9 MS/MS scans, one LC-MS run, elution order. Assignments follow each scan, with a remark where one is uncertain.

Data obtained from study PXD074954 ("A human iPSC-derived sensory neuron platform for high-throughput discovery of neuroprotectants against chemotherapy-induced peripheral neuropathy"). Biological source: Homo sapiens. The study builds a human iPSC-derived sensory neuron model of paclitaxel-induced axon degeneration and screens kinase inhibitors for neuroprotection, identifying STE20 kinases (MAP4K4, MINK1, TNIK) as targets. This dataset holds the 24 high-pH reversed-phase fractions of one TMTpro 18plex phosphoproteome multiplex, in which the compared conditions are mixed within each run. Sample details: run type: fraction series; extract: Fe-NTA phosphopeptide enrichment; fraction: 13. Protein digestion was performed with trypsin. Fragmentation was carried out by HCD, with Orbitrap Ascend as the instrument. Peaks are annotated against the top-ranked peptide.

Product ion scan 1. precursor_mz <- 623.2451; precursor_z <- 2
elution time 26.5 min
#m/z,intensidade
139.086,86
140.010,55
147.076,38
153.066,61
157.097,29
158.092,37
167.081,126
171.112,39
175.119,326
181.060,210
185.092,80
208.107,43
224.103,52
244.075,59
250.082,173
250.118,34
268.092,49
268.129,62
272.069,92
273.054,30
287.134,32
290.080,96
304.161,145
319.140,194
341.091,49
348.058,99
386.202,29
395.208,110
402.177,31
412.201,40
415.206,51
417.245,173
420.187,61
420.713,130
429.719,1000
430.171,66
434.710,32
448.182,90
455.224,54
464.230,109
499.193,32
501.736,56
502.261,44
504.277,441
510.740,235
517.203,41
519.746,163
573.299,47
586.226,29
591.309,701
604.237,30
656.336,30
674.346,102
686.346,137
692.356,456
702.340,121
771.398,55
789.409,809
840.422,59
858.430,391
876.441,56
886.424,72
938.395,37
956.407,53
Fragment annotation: no ion series assigned
Interpretation: no reliable match

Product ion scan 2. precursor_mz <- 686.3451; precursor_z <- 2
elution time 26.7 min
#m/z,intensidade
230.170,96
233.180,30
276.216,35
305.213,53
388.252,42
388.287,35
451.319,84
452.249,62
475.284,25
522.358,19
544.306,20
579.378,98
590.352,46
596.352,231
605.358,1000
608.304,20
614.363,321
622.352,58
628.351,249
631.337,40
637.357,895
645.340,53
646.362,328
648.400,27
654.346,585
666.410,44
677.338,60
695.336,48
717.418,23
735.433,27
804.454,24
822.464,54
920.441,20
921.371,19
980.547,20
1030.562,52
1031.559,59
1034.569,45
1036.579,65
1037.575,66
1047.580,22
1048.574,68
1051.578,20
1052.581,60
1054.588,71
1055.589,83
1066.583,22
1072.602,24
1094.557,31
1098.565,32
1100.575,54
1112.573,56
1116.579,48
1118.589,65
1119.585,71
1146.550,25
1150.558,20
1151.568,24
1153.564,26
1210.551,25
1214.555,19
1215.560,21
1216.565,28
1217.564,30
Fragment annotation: 451.319 (y1+); 522.358 (y2+); 579.378 (y3+); 666.410 (y4+); 920.441 (y6+); 452.249 (b1+); 921.371 (b6+); 648.400 (y4-H2O+); 735.433 (y5-H3PO4+); 822.464 (y6-H3PO4+); 475.284 (b2-CH4SO+); 608.304 (b3-H3PO4+); 695.336 (b4-H3PO4+); 637.357 (p-H3PO4++); 654.346 (p-CH4SO++); 677.338 (p-H2O++); 305.213 (whole tag)
Interpretation: (tmtpro)-M(ox)SS(ph)SGAK(tmtpro) (more likely than not) / (tmtpro)-M(ox)S(ph)SSGAK(tmtpro) (less likely)

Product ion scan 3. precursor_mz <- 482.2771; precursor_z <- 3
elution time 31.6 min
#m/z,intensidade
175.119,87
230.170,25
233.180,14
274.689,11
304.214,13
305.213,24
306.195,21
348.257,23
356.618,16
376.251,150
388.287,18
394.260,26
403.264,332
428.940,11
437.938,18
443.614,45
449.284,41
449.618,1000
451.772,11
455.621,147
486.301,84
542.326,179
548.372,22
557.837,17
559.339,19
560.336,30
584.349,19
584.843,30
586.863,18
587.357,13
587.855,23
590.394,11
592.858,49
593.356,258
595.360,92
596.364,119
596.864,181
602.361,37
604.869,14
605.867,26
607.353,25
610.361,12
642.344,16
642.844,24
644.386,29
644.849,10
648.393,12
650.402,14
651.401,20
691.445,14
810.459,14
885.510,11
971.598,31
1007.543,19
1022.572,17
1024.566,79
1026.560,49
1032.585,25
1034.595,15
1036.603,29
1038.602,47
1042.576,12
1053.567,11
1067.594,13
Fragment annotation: 175.119 (y1+); 304.214 (y2++); 403.264 (y4++); 376.251 (b1+); 590.394 (y2-NH3+); 691.445 (y3-NH3+); 394.260 (y4-H2O++); 971.598 (y6-H3PO4+); 486.301 (y6-H3PO4++); 542.326 (b3-H3PO4+); 586.863 (b6-H3PO4++); 348.257 (a1+); 449.618 (p-H3PO4+++); 305.213 (whole tag)
Interpretation: (tmtpro)-APS(ph)PTK(tmtpro)R (about even)

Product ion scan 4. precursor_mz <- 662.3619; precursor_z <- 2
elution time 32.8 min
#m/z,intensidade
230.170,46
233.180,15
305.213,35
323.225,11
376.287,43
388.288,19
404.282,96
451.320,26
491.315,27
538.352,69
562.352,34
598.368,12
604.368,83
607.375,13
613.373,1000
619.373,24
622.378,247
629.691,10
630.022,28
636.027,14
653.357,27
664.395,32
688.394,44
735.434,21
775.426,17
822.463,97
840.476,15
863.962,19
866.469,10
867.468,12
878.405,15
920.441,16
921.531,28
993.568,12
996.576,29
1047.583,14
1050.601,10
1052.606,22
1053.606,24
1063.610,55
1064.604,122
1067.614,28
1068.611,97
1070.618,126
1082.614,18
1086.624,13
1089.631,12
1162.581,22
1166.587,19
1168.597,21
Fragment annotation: 451.320 (y1+); 538.352 (y2+); 920.441 (y6+); 404.282 (b1+); 491.315 (b2+); 562.352 (b3+); 619.373 (b4+); 607.375 (y3-H3PO4+); 664.395 (y4-H3PO4+); 735.434 (y5-H3PO4+); 822.463 (y6-H3PO4+); 688.394 (b5-H3PO4+); 775.426 (b6-H3PO4+); 376.287 (a1+); 613.373 (p-H3PO4++); 653.357 (p-H2O++); 305.213 (whole tag)
Interpretation: (tmtpro)-VSAGS(ph)SK(tmtpro) (almost certain)

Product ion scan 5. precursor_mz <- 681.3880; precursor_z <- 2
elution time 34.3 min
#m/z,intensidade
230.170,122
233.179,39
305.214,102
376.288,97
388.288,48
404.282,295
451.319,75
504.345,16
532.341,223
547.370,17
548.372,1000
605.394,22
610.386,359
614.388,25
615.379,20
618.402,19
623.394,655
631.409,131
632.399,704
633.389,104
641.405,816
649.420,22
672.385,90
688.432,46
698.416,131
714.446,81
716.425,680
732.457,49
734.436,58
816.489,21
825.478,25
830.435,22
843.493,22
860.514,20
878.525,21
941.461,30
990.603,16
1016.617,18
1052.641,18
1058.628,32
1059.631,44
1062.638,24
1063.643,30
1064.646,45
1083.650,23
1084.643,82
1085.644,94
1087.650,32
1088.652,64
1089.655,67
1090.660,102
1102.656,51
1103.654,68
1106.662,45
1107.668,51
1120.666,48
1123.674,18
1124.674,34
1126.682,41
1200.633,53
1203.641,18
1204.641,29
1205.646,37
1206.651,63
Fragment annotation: no ion series assigned
Interpretation: unidentified

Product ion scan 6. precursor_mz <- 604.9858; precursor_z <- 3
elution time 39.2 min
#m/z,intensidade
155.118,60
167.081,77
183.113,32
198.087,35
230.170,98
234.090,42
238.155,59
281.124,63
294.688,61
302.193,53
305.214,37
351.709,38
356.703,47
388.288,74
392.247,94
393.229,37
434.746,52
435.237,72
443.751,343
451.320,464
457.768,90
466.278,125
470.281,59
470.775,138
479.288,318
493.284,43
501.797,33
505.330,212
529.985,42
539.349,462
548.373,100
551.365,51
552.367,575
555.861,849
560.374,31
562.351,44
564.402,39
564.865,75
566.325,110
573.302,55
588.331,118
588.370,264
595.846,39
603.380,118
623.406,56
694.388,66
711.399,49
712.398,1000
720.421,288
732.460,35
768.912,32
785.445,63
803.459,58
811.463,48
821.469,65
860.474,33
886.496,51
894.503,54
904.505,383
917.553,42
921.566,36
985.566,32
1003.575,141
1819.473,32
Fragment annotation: 451.320 (y1+); 552.367 (y2+); 712.398 (y3+); 356.703 (y3++); 811.463 (y4+); 392.247 (b1+); 505.330 (b2+); 720.421 (b4+); 821.469 (b5+); 694.388 (y3-H2O+); 894.503 (y5-H3PO4+); 588.370 (b3-H2O+); 803.459 (b5-H2O+); 904.505 (b6-H3PO4+); 1003.575 (b7-H3PO4+); 305.214 (whole tag)
Interpretation: (tmtpro)-SITNTT(ph)VC(cam)TK(tmtpro) (highly likely)

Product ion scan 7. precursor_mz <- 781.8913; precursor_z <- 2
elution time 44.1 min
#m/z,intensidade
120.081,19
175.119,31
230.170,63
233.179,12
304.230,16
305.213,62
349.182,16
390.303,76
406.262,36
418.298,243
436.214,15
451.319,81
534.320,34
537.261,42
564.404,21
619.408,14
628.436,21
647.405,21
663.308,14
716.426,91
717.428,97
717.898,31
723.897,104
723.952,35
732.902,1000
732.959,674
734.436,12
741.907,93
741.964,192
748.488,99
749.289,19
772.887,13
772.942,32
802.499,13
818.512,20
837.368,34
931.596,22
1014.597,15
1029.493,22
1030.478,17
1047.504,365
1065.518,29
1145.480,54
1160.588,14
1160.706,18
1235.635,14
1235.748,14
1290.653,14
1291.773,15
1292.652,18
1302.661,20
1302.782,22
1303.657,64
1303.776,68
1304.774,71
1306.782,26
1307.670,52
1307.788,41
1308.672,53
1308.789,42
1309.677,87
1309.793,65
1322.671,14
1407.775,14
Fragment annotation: 175.119 (y1+); 349.182 (y3+); 436.214 (y4+); 537.261 (y5+); 1145.480 (y11+); 418.298 (b1+); 628.436 (b3+); 802.499 (b5+); 663.308 (y7-H3PO4+); 837.368 (y9-H3PO4+); 1047.504 (y11-H3PO4+); 390.303 (a1+); 732.902 (p-H3PO4++); 772.887 (p-H2O++); 305.213 (whole tag)
Interpretation: (tmtpro)-LPISSGS(ph)TSSSR (highly likely)

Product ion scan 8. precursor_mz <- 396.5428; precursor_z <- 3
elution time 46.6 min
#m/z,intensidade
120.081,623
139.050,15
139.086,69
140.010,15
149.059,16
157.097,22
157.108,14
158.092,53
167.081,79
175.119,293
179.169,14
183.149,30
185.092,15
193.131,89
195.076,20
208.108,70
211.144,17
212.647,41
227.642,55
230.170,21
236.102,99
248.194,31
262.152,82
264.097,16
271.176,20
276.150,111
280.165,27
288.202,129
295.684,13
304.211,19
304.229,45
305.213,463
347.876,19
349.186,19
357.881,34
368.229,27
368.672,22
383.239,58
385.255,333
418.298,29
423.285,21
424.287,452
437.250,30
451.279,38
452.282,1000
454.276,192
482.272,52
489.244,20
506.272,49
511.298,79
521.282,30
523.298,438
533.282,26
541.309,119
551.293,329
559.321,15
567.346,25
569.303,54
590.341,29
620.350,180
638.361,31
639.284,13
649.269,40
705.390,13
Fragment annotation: 175.119 (y1+); 288.202 (y2+); 385.255 (y3+); 193.131 (y3++); 639.284 (y5+); 368.672 (y6++); 452.282 (b1+); 157.108 (y1-H2O+); 158.092 (y1-NH3+); 271.176 (y2-NH3+); 368.229 (y3-NH3+); 454.276 (y4-H3PO4+); 227.642 (y4-H3PO4++); 541.309 (y5-H3PO4+); 638.361 (y6-H3PO4+); 705.390 (b4-H3PO4+); 424.287 (a1+); 157.097 (int. PS-CO); 167.081 (int. PS-H2O); 183.149 (int. PL-CO); 185.092 (int. PS); 211.144 (int. PL); 120.081 (immonium F); 305.213 (whole tag)
Interpretation: (tmtpro)-FPSS(ph)PLR (almost certain)

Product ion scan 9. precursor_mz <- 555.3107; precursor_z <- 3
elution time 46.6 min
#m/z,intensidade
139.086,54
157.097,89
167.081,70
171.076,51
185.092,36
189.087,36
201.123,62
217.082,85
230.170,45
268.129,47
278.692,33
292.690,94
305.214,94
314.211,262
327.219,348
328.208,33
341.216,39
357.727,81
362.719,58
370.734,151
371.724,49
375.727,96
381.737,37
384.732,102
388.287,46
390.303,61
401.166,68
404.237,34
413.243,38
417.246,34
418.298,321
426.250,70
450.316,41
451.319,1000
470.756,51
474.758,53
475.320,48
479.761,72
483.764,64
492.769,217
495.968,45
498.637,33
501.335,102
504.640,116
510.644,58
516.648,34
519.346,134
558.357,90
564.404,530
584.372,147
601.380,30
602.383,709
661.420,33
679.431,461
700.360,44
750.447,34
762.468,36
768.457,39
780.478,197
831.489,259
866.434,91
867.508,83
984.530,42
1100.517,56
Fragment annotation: 451.319 (y1+); 564.404 (y2+); 679.431 (y3+); 780.478 (y4+); 867.508 (y5+); 418.298 (b1+); 519.346 (b2+); 700.360 (b3+); 1100.517 (b7+); 661.420 (y3-H2O+); 762.468 (y4-H2O+); 381.737 (y4-H2O++); 501.335 (b2-H2O+); 602.383 (b3-H3PO4+); 866.434 (b5-H2O+); 390.303 (a1+); 157.097 (int. PS-CO); 167.081 (int. PS-H2O); 171.076 (int. ST-H2O); 185.092 (int. PS); 189.087 (int. ST); 217.082 (int. TD); 401.166 (int. PSTD); 305.214 (whole tag)
Interpretation: (tmtpro)-LTT(ph)PSTDLK(tmtpro) (almost certain)